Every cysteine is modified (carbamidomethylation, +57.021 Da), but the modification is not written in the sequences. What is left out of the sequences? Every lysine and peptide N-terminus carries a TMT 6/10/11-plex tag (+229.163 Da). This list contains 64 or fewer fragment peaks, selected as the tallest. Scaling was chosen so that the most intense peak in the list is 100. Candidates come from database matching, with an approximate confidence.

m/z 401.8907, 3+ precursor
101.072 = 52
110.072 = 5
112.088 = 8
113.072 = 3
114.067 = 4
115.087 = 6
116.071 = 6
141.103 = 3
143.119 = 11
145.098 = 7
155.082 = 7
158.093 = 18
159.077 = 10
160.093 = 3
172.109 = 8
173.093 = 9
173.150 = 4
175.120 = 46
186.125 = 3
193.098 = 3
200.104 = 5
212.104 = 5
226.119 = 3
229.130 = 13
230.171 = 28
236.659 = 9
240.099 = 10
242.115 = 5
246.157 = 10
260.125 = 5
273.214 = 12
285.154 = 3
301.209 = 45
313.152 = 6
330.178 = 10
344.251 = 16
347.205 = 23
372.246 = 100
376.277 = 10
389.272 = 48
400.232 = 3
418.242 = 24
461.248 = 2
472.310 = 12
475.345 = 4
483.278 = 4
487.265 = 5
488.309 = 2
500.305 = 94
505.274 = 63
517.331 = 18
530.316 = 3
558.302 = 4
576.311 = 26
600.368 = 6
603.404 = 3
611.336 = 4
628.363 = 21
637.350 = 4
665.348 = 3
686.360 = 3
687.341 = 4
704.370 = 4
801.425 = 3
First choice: AAQQASATAR
Match probability: 90%
Alternative assignments: none in contention
Mods: only the fixed ones
Elemental formula: C46[13C]4H87N16[15N]O17
Monoisotopic mass: 1202.6570 Da
Intensity explained: 79%
Bond coverage: 9 of 9
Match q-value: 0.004
Protein match: Phasin (phaP1, Q0KBV4)
Protein positions: 173-182
Protein's organism: Cupriavidus necator
Labelled peaks:
372.246 b2
500.305 b3
505.274 y5
101.072 immonium Q
175.120 y1
301.209 b1
230.171 whole tag
576.311 y6
418.242 y4
347.205 y3
628.363 b4
158.093 y1-NH3
344.251 a2
229.130 y2-NH3
472.310 a3
273.214 a1
246.157 y2
159.077 int(AS)
330.178 y3-NH3
173.093 int(AT)
172.109 int(AQ-CO)
112.088 immonium R-NH3
155.082 int(AT-H2O)
145.098 int(AT-CO)
600.368 a4
242.115 int(SAT-H2O)
487.265 y5-H2O
200.104 int(AQ)
260.125 int(SAT)
483.278 b3-NH3
558.302 y6-H2O
704.370 y7
687.341 y7-NH3
611.336 b4-NH3
686.360 y7-H2O
400.232 y4-H2O

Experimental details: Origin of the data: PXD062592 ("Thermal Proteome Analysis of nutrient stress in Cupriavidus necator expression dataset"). Taxon: Cupriavidus necator H16. Conditions of this sample: strain: H16; material: cells. Cleavage enzyme: trypsin. Acquired on Q Exactive. Fragment m/z values are singly charged equivalents where a charge could be assigned, and as recorded otherwise.